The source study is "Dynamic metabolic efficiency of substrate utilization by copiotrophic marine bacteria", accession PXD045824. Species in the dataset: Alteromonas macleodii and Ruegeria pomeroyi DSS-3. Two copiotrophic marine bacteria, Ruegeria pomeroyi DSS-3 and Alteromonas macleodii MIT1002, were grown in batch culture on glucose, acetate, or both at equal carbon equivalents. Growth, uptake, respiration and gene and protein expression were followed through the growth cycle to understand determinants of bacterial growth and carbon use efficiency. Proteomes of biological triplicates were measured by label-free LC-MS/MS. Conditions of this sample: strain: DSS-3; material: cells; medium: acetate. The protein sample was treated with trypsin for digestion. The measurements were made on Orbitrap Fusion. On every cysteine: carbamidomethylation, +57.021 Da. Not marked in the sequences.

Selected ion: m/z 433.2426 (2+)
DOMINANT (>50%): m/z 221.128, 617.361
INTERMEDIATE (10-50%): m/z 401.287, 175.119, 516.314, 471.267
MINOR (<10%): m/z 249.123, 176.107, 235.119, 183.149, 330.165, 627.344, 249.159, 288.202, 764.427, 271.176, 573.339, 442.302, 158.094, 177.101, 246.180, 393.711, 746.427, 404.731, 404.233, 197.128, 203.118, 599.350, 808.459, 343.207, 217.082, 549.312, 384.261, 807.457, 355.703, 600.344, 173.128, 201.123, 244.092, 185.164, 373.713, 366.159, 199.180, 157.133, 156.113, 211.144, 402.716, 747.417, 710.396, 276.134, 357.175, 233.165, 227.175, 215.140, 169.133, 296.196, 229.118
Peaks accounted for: 175.119 -> y1 +R, 288.202 -> y2 +L, 401.287 -> y3 +L, 516.314 -> y4 +D, 617.361 -> y5 +T, 764.427 -> y6 +F, 249.123 -> b2 +TF, 158.094 -> y1-NH3, 271.176 -> y2-NH3, 384.261 -> y3-NH3, 599.350 -> y5-H2O, 373.713 -> y6-H2O^2+, 221.128 -> a2, 199.180 -> int. LL-CO, 201.123 -> int. DL-CO, 217.082 -> int. TD, 227.175 -> int. LL, 229.118 -> int. DL, 330.165 -> int. TDL
Sequence: TFTDLLR [confident, 99%]
Modified residues: none; Precursor error: +0.1 ppm; Share of listed intensity explained: 69%; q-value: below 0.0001; From protein: DNA polymerase IV (dinB, Q5LND1); Organism: Ruegeria pomeroyi; Residues whose order the peaks leave open: none
Another precursor seems to contribute: IYPLPHMPVVK, 3+, precursor 431.92. Ions: 246.180 -> y2, 442.302 -> y4, 573.339 -> y5, 710.396 -> y6, 807.457 -> y7